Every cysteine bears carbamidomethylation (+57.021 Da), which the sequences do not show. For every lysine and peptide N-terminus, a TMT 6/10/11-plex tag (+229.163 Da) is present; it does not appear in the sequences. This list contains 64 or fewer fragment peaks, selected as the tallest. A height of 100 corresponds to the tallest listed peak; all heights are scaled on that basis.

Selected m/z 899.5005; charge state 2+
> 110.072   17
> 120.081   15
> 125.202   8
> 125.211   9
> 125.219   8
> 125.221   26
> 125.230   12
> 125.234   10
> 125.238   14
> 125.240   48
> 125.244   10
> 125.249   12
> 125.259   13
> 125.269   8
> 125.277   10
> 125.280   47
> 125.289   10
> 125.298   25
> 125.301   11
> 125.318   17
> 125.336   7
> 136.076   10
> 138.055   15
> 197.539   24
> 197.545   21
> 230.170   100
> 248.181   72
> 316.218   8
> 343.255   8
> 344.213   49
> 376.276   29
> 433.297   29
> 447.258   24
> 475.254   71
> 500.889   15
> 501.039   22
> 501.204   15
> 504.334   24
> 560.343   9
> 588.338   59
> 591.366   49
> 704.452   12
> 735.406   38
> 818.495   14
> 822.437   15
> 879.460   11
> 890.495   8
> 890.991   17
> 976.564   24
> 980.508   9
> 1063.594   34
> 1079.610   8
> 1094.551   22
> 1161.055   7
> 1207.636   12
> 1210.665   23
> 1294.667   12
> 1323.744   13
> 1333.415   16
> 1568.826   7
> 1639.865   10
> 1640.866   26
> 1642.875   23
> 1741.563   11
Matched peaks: F immonium 120.081, intact tag 230.170, a(1) 316.218, b(1) 344.213, y(1) 376.276, y(2) 433.297, a(2) 447.258, b(2) 475.254, y(3) 504.334, a(3) 560.343, b(3) 588.338, y(4) 591.366, y(5) 704.452, b(4) 735.406, y(6) 818.495, b(5) 822.437, b(6) 879.460, precursor-H2O 2+ 890.495, precursor-NH3 2+ 890.991, y(8) 976.564, b(7) 980.508, y(9) 1063.594, b(8) 1094.551, b(9) 1207.636, y(10) 1210.665, b(10) 1294.667, y(11) 1323.744
Ranked matches:
* NMLFSGTNISAGK, 0.99
Modifications: only the fixed ones; Explained intensity: 54%; Bond coverage: 12 of 12; Protein: Calcium-transporting ATPase (atp2a2b, A0A8C5AQV0); Precursor neutral mass: 1796.986 Da; Residues whose order the peaks leave open: none

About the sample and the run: The specimen is from Gadus morhua. Conditions of this sample: material: liver. The proteins had been digested by trypsin. MS2 spectra: HCD, acquired on Q Exactive.